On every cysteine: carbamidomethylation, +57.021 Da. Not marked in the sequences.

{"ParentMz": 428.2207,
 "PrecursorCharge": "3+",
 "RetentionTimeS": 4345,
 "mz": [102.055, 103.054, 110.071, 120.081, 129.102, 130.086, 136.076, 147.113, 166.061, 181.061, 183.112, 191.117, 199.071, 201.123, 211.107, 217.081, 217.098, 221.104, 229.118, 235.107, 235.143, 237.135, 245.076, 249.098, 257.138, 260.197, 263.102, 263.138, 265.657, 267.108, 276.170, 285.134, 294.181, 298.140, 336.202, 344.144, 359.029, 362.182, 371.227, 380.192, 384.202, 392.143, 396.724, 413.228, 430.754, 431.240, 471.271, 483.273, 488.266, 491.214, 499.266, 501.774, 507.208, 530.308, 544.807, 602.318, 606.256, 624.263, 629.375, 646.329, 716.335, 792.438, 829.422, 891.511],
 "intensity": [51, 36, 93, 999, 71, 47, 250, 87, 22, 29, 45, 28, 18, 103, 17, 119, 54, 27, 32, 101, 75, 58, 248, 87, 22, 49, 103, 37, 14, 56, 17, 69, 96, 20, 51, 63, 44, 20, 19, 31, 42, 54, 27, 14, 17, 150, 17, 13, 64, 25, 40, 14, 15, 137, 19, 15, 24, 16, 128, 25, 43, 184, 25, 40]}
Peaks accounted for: immonium F = 120.08, immonium Y = 136.08, DE internal = 245.08, y6 = 792.44, y3 = 431.24, y4 = 530.31, y5 = 629.38, DE-CO internal = 217.08, b2 = 263.10, EV-CO internal = 201.12, a2 = 235.11, y2 = 294.18, immonium H = 110.07, y1 = 147.11, VY-CO internal = 235.14, y1-H2O = 129.10, HF internal = 285.13, DEV internal = 344.14, VH internal = 237.14, b3 = 392.14, VVH internal = 336.20, immonium E = 102.06, y1-NH3 = 130.09, VHF internal = 384.20, y7 = 891.51, YVVH internal = 499.27, VY internal = 263.14, EV internal = 229.12, y6++ = 396.72, b4 = 491.21, HF-CO internal = 257.14, y2-H2O = 276.17, EV-H2O internal = 211.11, DEVY internal = 507.21, y8-H2O++ = 501.77, y3-H2O = 413.23, y4++ = 265.66, VVHF internal = 483.27
Shortlist:
  FDEVYVVHFK 99%
Mods: none; Elemental formula: C63H87N13O16; Theoretical neutral mass: 1281.6394 Da; Error: +0.7 ppm; Matched intensity: 81%; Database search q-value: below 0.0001; Source protein: GST C-terminal domain-containing protein (AXG93_369s1470, A0A176VTV8); Position in protein: 299-308; Protein's organism: Marchantia polymorpha; Observed mass: 1281.640 Da

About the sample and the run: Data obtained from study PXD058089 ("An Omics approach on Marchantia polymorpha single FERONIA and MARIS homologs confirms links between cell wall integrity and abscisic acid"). Biological source: Marchantia polymorpha. Sample conditions: run type: fraction series; material: thallus with rhizoids; pooled conditions: Tak-1, Tak-2, Mpfer-1, Mpmri-1; extract: strong cation exchange fractionation; fraction: SCX fraction 8. For digestion, trypsin was used. The peptide ions were fragmented by HCD; the mass spectrometer was Q Exactive Plus.